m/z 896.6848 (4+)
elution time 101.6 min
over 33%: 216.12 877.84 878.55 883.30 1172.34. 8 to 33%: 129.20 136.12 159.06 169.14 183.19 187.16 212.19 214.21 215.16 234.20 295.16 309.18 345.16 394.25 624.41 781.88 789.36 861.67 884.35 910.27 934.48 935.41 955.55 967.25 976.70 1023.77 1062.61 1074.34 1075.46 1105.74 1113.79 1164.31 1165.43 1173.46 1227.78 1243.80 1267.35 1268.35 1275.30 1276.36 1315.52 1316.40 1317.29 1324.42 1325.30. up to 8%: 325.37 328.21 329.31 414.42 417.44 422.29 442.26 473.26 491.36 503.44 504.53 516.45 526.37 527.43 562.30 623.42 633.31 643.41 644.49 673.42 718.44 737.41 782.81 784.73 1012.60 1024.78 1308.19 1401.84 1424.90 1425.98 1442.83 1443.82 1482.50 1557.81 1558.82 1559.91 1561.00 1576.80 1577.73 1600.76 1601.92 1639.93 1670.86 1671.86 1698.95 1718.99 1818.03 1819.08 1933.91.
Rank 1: FM(+15.99)VQTIFAPPNISDMEAVWKEAKPDELMDSK (90%)
Mods: oxidation on M2; Molecular formula: C160H247N37O50S3; Theoretical neutral mass: 3582.7085 Da; Mass error: +0.5 ppm; Bonds covered: 11 of 30; Organism: Mus musculus
Annotation: y1-H2O 129.20 | Imm-W 159.06 | y2-H2O 216.12 | y2 234.20 | b2 295.16 | b3 394.25 | b5 623.42 | b6-H2O 718.44 | y13++ or b14++ 789.36 | y23+++ 877.84 | b7 883.30 | b7 M+1 884.35 | y8 934.48 | y8 M+1 935.41 | y9 1062.61 | y22++ 1267.35 | y23++ 1315.52 | y25++ 1424.90 | y13 1576.80

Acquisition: Sample from Mus musculus. The sample: strain: Swiss; material: brain synaptic membrane fraction; time: postnatal day 15; extract: immunoprecipitation, on-bead tryptic digest. Enzyme used for proteolysis: trypsin. Setup: Orbitrap Fusion Lumos, HCD. Low-resolution MS/MS; allow 0.5 m/z on fragment masses.